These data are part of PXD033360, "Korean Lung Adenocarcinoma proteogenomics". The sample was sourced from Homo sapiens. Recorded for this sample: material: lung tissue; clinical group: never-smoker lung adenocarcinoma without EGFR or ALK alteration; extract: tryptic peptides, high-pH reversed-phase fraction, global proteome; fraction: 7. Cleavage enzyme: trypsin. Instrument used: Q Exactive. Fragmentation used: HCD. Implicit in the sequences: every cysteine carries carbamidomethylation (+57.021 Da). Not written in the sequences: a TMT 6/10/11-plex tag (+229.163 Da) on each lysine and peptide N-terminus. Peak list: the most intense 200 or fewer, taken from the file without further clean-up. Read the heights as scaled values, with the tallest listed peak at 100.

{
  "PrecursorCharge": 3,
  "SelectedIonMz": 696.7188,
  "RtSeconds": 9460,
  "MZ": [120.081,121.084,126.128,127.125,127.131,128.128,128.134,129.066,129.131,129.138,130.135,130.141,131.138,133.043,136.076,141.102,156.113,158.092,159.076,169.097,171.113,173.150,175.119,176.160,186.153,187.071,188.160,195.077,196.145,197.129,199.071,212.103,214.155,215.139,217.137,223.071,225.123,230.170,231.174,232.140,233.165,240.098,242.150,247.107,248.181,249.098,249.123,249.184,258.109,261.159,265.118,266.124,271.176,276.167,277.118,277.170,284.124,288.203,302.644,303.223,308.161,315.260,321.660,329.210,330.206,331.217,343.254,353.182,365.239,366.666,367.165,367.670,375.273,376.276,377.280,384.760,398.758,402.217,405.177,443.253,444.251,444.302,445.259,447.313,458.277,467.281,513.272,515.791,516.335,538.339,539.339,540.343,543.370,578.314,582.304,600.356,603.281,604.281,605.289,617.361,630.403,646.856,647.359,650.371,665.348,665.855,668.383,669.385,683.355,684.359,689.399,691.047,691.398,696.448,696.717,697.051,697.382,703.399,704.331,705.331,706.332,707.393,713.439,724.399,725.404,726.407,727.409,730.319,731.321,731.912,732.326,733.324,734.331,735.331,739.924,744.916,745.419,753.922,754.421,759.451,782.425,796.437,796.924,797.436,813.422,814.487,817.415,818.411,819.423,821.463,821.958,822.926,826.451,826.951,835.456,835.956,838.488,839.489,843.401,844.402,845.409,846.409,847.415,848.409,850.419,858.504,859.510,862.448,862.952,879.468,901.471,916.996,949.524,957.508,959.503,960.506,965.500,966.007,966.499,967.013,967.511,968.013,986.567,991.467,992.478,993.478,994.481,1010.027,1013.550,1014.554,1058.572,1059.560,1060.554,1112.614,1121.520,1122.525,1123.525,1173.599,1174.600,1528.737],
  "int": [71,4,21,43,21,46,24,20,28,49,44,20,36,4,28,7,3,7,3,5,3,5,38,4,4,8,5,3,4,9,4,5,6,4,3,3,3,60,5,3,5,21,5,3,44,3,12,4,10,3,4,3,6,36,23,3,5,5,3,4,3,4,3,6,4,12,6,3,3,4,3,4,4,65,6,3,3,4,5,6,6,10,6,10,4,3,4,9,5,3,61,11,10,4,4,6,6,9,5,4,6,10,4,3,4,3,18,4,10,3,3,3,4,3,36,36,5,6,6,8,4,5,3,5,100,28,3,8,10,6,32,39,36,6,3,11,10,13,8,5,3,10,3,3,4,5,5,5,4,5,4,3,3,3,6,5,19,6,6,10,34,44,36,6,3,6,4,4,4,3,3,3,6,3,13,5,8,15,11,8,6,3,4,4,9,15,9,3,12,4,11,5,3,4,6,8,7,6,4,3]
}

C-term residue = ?
Arginine, written R.

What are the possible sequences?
{"TIVSERDVYLTYMLR": "99%"}

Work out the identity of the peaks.
- whole tag, 230.170
- tag reporter, 129.138
- tag reporter, 128.128
- tag reporter, 130.135
- tag reporter, 127.125
- y1, 175.119
- tag reporter, 131.138
- precursor+++, 696.717
- precursor+++ isotope, 697.051
- imm Y, 136.076
- tag reporter, 129.131
- tag reporter, 128.134
- tag reporter, 127.131
- tag reporter, 126.128
- tag reporter, 130.141
- y7, 959.503
- b11++, 753.922
- b1, 331.217
- b7-NH3, 1013.550
- b11-H2O++, 744.916
- y8, 1058.572
- b3, 543.370
- y5, 683.355
- b11-H2O++ isotope, 745.419
- b2, 444.302
- b9++, 646.856
- y6, 796.437
- b7++, 515.791
- b11++ isotope, 754.421
- y1-NH3, 158.092
- b10++, 703.399
- y9, 1173.599
- b12++, 835.456
- y2-NH3, 271.176
- b4, 630.403
- precursor+++ 2nd isotope, 697.382
- y2, 288.203
- whole tag isotope, 231.174
- y7 isotope, 960.506
- b12++ isotope, 835.956
- b5, 759.451
- b9++ isotope, 647.359
- y3-NH3, 402.217
- b6++, 458.277
- b7-NH3 isotope, 1014.554
- y4, 582.304
- y10++, 665.348
- b8-NH3, 1112.614
- y9 isotope, 1174.600
- a1, 303.223
- b12-H2O++, 826.451
- y12-NH3, 1528.737
- y6 isotope, 797.436
- precursor-NH3+++, 691.047
- b12-H2O++ isotope, 826.951
- y14++, 879.468
- y10++ isotope, 665.855
- y5 isotope, 684.359
- b14++, 957.508
- y13++, 822.926

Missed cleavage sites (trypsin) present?
Number missed: 1, directly after R6.

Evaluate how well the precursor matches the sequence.
That is an error of +2.8 ppm, since the calculated m/z is 696.7169.

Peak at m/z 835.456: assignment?
What appears at m/z 835.456 is b12++, namely the first 12 residues (TIVSERDVYLTY), charge 2+.

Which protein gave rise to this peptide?
TraB domain-containing protein (TRABD, Q9H4I3), residues 254 to 268.